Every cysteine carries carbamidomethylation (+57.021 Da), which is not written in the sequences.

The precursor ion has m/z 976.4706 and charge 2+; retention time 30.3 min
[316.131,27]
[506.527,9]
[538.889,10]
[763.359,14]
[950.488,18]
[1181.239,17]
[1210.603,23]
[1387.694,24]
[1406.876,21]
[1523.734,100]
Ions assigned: y13 = 1523.734; b2 = 316.131; y10 = 1210.603; y8 = 950.488
Peptide call: WEIPSEPYPEETSLFK
Posterior probability: 90%
Modified residues: none; Monoisotopic mass: 1950.9251 Da; Precursor mass error: +0.8 ppm; Share of listed intensity explained: 64%; Backbone bonds with an ion: 4 of 15; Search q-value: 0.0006; Measured neutral mass: 1950.927 Da; Order not shown by the fragments: W1-E2, P4-E6, P7-Y8, P9-K16

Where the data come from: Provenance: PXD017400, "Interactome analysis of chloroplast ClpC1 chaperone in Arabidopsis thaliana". The sample was sourced from Arabidopsis thaliana. Conditions of this sample: material: rosette leaf, StrepTactin affinity eluate. The proteins underwent trypsin digestion. What were the spectra measured on? Q Exactive.